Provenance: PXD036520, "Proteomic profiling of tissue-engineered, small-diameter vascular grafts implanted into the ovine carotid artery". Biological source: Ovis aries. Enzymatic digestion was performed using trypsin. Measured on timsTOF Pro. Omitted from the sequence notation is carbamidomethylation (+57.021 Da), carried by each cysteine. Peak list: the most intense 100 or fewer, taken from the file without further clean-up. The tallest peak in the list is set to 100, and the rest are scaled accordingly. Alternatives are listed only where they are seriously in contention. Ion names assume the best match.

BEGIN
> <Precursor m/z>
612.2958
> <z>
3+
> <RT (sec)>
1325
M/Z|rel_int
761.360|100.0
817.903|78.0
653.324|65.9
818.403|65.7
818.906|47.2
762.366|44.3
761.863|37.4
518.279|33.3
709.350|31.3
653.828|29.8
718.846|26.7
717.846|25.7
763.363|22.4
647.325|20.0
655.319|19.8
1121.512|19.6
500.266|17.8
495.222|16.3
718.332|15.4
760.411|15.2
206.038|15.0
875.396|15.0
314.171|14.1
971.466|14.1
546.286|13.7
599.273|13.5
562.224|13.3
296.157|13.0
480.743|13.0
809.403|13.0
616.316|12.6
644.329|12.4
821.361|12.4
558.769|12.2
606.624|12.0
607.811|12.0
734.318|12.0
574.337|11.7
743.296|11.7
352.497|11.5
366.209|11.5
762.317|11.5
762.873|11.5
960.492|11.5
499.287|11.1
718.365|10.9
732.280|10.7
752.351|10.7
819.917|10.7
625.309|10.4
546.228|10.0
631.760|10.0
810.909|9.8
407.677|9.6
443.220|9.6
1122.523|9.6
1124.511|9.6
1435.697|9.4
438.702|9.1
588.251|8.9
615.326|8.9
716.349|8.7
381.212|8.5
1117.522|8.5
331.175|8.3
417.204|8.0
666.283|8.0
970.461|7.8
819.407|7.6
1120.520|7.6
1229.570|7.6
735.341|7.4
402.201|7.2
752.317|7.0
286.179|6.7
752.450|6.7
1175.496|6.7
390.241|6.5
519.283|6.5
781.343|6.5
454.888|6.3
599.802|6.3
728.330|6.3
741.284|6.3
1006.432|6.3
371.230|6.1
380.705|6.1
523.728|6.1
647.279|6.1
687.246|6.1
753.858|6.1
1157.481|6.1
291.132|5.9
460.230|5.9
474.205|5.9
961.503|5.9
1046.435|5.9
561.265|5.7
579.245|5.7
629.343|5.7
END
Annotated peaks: 518.28 [y4] | 647.33 [y5] | 760.41 [y6] | 380.71 [y6++] | 960.49 [y8] | 480.74 [y8++] | 1120.52 [y9] | 653.32 [y11++] | 717.85 [y12++] | 761.36 [y13++] | 817.90 [y14++] | 314.17 [b3] | 875.40 [b8] | 371.23 [y3-H2O] | 500.27 [y4-H2O] | 752.35 [y13-H2O++] | 296.16 [b3-H2O] | 286.18 [a3] | 606.62 [parent-NH3+++] | 402.20 [SEGK internal] | 474.21 [CAEL internal] | 519.28 [y4 M+1] | 653.83 [y11++ M+1] | 761.86 [y13++ M+1] | 762.37 [y13++ M+2] | 762.87 [y13++ M+3] | 818.40 [y14++ M+1] | 818.91 [y14++ M+2] | 819.41 [y14++ M+3] | 961.50 [y8 M+1]
Rank 1: AELSEGKCAELEEELK - firm
Calculated mass: 1833.8666 Da
Mass error: -0.6 ppm
Neutral mass: 1833.866 Da
Residues whose order the peaks leave open: A1-E2, G6-K7, A9-E10, E13-K16